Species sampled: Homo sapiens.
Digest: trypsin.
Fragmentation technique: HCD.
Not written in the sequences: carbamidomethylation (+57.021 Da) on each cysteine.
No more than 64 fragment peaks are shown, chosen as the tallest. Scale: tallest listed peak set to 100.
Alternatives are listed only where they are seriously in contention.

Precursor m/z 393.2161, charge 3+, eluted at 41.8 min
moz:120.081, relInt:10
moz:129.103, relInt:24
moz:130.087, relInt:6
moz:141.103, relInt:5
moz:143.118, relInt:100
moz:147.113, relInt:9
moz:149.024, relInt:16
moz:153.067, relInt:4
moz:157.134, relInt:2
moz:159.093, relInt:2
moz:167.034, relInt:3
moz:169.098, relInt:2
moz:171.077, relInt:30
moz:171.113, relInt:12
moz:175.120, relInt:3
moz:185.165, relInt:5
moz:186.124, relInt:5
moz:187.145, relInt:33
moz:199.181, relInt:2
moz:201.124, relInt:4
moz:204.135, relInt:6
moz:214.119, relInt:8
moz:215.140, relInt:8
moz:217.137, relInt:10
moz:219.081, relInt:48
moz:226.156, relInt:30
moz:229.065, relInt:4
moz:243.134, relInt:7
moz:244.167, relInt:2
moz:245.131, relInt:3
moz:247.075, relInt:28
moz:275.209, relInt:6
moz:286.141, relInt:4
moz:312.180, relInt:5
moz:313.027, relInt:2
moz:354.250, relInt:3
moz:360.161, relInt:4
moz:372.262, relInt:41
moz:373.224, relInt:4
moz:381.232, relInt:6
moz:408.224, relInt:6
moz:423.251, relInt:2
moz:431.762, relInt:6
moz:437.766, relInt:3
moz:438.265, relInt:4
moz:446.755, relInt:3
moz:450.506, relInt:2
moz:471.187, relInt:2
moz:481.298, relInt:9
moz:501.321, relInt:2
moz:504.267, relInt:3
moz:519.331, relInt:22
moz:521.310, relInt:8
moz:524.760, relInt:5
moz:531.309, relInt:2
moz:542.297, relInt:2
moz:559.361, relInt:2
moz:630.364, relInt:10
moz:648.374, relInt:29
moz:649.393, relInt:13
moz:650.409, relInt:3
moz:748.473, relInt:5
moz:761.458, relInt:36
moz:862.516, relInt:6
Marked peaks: 143.118 (a2), 219.081 (internal DM-CO), 372.262 (y3), 761.458 (y6), 226.156 (internal PK), 648.374 (y5), 247.075 (internal DM), 129.103 (y1-H2O), 519.331 (y4), 171.113 (b2), 217.137 (internal MI-CO), 630.364 (y5-H2O), 120.081 (imm. F), 147.113 (y1), 215.140 (internal IE-CO), 243.134 (internal IE), 381.232 (y6++), 275.209 (y2), 130.087 (y1-NH3), 360.161 (internal IDM), 373.224 (internal FPK), 286.141 (b3), 504.267 (y8++), 354.250 (y3-H2O), 245.131 (internal MI), 446.755 (y7++), 501.321 (y4-H2O)
Top candidate: GIDMIEFPKK (0.99)
PTMs: none
Monoisotopic mass: 1176.6213 Da
Precursor error: +4.4 ppm
Matched intensity: 67%
Protein match: cGMP-dependent protein kinase 1 (PRKG1, Q13976)
Residues: 573-582
Species: Homo sapiens
Order taken from the database: G1-I2